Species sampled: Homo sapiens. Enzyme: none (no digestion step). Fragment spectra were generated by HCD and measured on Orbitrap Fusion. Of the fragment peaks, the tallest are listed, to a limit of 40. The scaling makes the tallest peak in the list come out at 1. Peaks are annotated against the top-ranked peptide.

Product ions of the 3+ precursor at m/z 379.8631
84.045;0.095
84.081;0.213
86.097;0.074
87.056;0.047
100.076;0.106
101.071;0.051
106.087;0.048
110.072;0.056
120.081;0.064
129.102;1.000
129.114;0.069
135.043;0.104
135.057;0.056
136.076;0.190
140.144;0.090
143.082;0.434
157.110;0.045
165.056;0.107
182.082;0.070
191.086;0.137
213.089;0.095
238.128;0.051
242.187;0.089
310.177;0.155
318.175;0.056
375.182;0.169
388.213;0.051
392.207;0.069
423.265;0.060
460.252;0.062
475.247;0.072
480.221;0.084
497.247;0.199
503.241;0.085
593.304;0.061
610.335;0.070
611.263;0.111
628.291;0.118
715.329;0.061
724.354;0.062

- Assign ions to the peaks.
  84.045 immonium Q-NH3, 84.081 immonium K-NH3, 86.097 immonium L/I, 101.071 immonium Q, 129.114 immonium R, 136.076 immonium Y, 182.082 y1, 191.086 a2, 310.177 y2, 318.175 y5^2+, 375.182 b3, 423.265 y3, 460.252 y7^2+, 475.247 a4, 497.247 int(RQPD), 503.241 b4, 715.329 b6

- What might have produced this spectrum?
  SMRQPDLKY, 99%

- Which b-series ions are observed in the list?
  b3, b4 and b6.

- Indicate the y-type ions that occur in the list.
  y1, y2, y3, y5 and y7.

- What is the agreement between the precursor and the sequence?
  Error +2.3 ppm vs. calculated m/z 379.8622.